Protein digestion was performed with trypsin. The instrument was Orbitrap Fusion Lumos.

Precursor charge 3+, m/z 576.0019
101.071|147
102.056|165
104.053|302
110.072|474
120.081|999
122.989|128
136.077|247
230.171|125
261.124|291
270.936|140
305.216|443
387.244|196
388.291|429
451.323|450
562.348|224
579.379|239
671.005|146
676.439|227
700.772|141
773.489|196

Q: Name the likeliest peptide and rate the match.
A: (ac)-AFMEK(tmtpro)PPAGK(tmtpro) (prob. 0.99)

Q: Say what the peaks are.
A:
451.32	y1
579.38	y3
676.44	y4
773.49	y5
387.24	y5^2
261.12	b2
562.35	y3-NH3
102.06	E immonium
104.05	M immonium
120.08	F immonium
305.22	intact tag

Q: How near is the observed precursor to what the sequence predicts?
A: That is an error of +3.4 ppm, since the calculated m/z is 576.0000.

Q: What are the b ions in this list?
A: b2.

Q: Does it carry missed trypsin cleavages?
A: No missed cleavages.